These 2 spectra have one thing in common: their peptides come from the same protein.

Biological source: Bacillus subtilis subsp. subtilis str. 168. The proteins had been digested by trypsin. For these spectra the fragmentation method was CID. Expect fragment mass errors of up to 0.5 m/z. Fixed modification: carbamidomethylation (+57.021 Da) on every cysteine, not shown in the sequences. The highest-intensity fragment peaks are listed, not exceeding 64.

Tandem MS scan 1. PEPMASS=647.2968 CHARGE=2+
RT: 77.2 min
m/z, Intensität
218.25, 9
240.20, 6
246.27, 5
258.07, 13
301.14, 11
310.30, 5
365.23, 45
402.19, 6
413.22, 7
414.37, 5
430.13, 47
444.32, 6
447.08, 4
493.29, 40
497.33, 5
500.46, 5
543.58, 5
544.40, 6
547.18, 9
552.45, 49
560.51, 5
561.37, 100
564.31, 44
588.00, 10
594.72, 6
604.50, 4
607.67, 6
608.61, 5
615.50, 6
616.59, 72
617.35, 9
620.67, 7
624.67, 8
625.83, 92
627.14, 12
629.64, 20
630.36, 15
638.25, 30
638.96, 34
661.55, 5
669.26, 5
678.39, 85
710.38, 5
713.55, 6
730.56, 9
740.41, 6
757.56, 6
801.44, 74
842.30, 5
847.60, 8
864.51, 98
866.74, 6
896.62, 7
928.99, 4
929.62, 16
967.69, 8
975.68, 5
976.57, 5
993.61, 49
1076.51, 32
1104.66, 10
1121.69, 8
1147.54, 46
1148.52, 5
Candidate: [+43.0058]-EQEWNAQFAK (90%)
Peak annotations: y2 (218.25); y3 (365.23); y4 (493.29); y5 (564.31); y6 (678.39); y7 (864.51); y8 (993.61); y8++ (497.33); y9 (1121.69); y9++ (561.37); b2 (301.14); b3 (430.13); b6 (801.44); b7 (929.62); b8 (1076.51); b9 (1147.54); y8-NH3 (976.57); y9-NH3 (1104.66); b3-NH3 (413.22); a3 (402.19); precursor-H2O++ (638.25); b9 isotope (1148.52)

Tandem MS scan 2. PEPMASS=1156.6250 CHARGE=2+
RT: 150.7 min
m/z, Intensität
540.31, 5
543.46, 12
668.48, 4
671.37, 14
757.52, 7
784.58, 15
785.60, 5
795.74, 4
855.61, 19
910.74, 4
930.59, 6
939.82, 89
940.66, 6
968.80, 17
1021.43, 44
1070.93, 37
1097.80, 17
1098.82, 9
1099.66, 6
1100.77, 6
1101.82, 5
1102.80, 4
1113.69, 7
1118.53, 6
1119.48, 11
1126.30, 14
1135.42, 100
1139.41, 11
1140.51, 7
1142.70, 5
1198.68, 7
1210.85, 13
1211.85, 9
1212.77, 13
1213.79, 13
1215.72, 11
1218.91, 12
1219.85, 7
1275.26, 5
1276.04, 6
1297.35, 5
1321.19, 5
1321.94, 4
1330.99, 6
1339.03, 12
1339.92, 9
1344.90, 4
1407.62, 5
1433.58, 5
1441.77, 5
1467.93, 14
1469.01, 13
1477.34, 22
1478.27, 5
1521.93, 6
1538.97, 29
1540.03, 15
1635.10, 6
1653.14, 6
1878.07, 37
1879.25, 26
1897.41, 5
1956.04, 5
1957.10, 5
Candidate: [+43.0058]-EVYPELAEQLELAIKGELPK (85%)
Peak annotations: y5 (543.46); y6 (671.37); y7 (784.58); y8 (855.61); y9 (968.80); y10 (1097.80); y11 (1210.85); y12 (1339.03); y13 (1467.93); y14 (1538.97); y17 (1878.07); y17++ (939.82); y18++ (1021.43); y19++ (1070.93); b10 (1215.72); b11 (1344.90); b17 (1956.04); y14-NH3 (1521.93); y15-NH3 (1635.10); y17-H2O++ (930.59); b10-NH3 (1198.68); y7 isotope (785.60); y10 isotope (1098.82); y11 isotope (1211.85); y12 isotope (1339.92); y13 isotope (1469.01); y14 isotope (1540.03); y17 isotope (1879.25); b17 isotope (1957.10)

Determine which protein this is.
Transketolase (tkt, P45694).

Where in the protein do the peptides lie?
EQEWNAQFAK (308-317), EVYPELAEQLELAIKGELPK (320-339).

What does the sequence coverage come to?
Out of 667 residues, 30; that is 4%.